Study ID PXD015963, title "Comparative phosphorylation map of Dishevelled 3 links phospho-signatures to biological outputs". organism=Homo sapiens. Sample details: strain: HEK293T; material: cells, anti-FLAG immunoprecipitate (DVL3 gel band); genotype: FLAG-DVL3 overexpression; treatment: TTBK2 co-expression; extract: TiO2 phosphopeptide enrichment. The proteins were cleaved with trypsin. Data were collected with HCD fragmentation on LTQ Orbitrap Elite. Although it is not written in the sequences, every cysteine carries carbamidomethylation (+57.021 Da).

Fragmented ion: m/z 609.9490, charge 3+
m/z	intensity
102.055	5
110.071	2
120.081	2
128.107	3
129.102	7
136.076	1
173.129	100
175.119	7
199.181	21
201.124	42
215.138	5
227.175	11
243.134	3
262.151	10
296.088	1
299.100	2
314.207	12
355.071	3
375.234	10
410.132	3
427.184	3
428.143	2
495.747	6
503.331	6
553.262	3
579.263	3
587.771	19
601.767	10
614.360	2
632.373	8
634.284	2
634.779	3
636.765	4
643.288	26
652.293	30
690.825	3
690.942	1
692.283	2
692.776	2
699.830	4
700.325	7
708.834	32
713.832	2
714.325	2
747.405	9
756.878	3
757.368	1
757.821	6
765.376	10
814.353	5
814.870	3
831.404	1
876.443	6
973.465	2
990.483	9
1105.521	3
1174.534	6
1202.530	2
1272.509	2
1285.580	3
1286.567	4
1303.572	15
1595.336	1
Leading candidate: SILLES[+79.9663]DNEDEKLSR, probability 99%
Modified residues: phosphorylation on S6
Elemental formula: C72H123N20O33P
Calculated monoisotopic mass: 1826.8299 Da
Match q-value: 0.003
Taxon: Homo sapiens
Observed mass: 1826.825 Da
Peak assignments:
E immonium: 102.055
a2: 173.129
y1: 175.119
int IL-CO: 199.181
b2: 201.124
int LE-CO: 215.138
int IL: 227.175
int LE: 243.134
y2: 262.151
b3: 314.207
y3: 375.234
int LES[+79.9663]: 410.132
y8++: 495.747
y4: 503.331
y9++: 553.262
y10-H3PO4++: 587.771
y5-H2O: 614.360
y5: 632.373
y10++: 636.765
y11-H3PO4++: 652.293
y11-H2O++: 692.283
y11-NH3++: 692.776
y12-H3PO4++: 708.834
y6: 747.405
y12++: 757.821
y13-H3PO4++: 765.376
y7: 876.443
y8-NH3: 973.465
y8: 990.483
y9: 1105.521
y10-H3PO4: 1174.534
y10: 1272.509
y11-H3PO4: 1303.572